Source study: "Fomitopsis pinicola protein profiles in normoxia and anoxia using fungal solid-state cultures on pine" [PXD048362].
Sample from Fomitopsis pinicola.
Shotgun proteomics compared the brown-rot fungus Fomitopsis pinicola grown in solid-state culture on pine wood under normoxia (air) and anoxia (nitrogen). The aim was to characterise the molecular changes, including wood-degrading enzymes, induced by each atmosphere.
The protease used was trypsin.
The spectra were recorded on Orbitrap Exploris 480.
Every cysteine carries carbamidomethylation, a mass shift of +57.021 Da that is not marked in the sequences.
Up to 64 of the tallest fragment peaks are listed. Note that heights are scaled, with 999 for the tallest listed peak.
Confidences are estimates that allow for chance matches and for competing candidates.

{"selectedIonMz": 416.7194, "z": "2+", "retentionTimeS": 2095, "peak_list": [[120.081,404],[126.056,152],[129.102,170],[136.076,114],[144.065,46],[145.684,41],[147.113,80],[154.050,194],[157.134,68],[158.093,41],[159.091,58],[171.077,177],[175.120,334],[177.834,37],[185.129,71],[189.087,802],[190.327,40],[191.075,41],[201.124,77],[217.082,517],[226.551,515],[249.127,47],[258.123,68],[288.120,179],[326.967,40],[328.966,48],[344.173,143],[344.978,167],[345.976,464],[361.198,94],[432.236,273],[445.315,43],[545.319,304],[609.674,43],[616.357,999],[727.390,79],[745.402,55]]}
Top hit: SEALAWR
Match confidence: 99%
Could also be: none
Formula: C37H57N11O11
Cleavages seen: 6 of 6
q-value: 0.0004
Annotation:
175.12 y1
361.20 y2
432.24 y3
545.32 y4
616.36 y5
745.40 y6
217.08 b2
288.12 b3
158.09 y1-NH3
344.17 y2-NH3
727.39 y6-H2O
189.09 a2
157.13 AL-CO internal
185.13 AL internal
258.12 AW internal
159.09 W immonium